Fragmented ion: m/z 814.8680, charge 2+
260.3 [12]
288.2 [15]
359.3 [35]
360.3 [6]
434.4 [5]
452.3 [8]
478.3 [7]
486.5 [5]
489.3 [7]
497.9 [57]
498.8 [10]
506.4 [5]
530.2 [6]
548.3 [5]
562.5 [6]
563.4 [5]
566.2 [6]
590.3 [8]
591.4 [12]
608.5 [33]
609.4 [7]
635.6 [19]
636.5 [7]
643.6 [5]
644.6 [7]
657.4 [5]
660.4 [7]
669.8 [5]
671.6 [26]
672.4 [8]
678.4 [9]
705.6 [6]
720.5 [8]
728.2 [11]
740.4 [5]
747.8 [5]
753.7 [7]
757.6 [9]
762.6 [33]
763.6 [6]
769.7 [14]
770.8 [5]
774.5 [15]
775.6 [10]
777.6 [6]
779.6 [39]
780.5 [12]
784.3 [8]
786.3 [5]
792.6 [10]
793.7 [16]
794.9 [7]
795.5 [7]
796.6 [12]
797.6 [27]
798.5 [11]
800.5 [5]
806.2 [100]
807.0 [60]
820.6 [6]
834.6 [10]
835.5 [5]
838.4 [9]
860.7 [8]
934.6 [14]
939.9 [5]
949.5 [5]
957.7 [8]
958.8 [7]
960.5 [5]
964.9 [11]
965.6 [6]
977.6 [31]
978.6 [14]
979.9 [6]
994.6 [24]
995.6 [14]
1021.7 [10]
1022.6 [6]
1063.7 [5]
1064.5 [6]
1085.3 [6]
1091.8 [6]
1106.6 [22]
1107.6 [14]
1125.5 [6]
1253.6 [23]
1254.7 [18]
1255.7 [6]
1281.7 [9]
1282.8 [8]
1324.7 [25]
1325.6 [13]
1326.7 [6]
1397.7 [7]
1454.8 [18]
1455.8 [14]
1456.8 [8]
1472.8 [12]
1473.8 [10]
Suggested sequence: C[+71.0371]LAFEC[+57.0215]PENYRR
Confidence: low
Lower-ranked matches: none found
Peaks accounted for:
260.3 a2
288.2 b2
359.3 b3
360.3 b3 13C
478.3 a4
497.9 y7^2
506.4 b4
562.5 y8^2
590.3 y4-18
591.4 y4-17
608.5 y4
609.4 y4 13C
671.6 y10^2
720.5 y5-17
728.2 y11^2 or b11^2
795.5 b6
806.2 precursor-18^2
834.6 y6
835.5 y6 13C
977.6 y7-17
978.6 y7-17 13C
994.6 y7
995.6 y7 13C
1106.6 y8-17
1107.6 y8-17 13C
1253.6 y9-17
1254.7 y9-17 13C
1281.7 b10-17
1282.8 b10-17 13C
1324.7 y10-17
1325.6 y10-17 13C
1454.8 y11
1455.8 y11 13C

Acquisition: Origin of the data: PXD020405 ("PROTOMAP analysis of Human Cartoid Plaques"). In terms of species, the sample is from Homo sapiens. 100 µg protein extract separated on 10% SDS-PAGE; each lane cut into 22 bands, in-gel trypsin digestion; label-free LC-MS/MS on LTQ or LTQ Orbitrap Velos. The sample: material: carotid atherosclerotic plaque tissue; clinical group: carotid atherosclerosis; method: SDS-PAGE in-gel tryptic digest, label-free LC-MS/MS; fraction: gel band 5. The proteins had been digested by trypsin. Ion dissociation was performed by CID. Expect fragment mass errors of up to 0.5 m/z.